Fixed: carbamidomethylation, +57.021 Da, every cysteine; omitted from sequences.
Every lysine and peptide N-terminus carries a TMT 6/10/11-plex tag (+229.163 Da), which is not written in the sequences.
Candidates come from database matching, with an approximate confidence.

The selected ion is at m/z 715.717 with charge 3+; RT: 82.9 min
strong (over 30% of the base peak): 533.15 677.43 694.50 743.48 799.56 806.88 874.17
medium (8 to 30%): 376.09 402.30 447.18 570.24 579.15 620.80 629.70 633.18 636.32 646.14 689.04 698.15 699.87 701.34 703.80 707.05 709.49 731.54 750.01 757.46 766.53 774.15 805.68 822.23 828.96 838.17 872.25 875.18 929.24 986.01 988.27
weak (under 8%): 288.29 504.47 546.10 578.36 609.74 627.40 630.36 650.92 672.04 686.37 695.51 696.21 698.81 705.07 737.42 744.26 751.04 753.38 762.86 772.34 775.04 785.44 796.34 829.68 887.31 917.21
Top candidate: LNCEQPSVTLQLMNIR
Confidence: 0.99
Also possible: none close
Molecular formula: C88[13C]4H158N25[15N]O28S2
Calculated mass: 2144.1285 Da
Intensity explained: 44%
Bond coverage: 9 of 15
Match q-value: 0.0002
Source protein: Insulin receptor substrate 2 (Irs2, P81122)
Peak assignments:
402.30,y3
533.15,y4
570.24,b8-H2O²⁺
620.80,b9-H2O²⁺
629.70,b9²⁺
636.32,y11²⁺
646.14,y5
677.43,b10-H2O²⁺
686.37,b10²⁺
774.15,y6
775.04,y6 isotope
806.88,b12²⁺
872.25,b13²⁺
874.17,b5
875.18,b5 isotope
887.31,y7
929.24,b14²⁺
986.01,b15²⁺
988.27,y8

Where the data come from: The analysed material came from Mus musculus. The peptides come from proteins digested with trypsin. Fragmentation technique: CID. Fragment m/z values are accurate only to about 0.5.